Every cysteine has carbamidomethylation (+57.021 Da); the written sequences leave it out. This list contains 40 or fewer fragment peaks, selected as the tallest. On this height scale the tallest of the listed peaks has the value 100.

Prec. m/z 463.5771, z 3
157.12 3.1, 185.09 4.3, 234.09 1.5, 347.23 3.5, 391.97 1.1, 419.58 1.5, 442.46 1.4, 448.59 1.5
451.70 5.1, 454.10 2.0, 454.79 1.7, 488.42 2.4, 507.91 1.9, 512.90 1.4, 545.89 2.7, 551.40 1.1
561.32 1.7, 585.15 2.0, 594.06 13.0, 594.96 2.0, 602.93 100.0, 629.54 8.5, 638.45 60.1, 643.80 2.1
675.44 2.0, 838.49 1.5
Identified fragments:
347.23 → y3 +ISK
675.44 → y6 +NTL
838.49 → y7 +Y
488.42 → y8^2+ +H
545.89 → y9^2+ +D
602.93 → y10^2+ +N
638.45 → y11^2+ +A
185.09 → b2 +LA
594.06 → y10-18^2+
629.54 → y11-18^2+
157.12 → a2
Candidates, best first:
1. LANDHYNTLISK, high, 99%
Elemental formula: C61H97N17O20
Theoretical neutral mass: 1387.7096 Da
Precursor mass error: -0.1 ppm
Intensity explained: 88%
Bond coverage: 7 of 11

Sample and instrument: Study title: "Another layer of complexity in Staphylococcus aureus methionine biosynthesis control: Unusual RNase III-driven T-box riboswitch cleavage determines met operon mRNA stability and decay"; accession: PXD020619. Sample: Staphylococcus aureus subsp. aureus str. Newman. Enzymatic digestion was performed using trypsin. Fragments were measured at unit resolution, so match them within 0.5 m/z.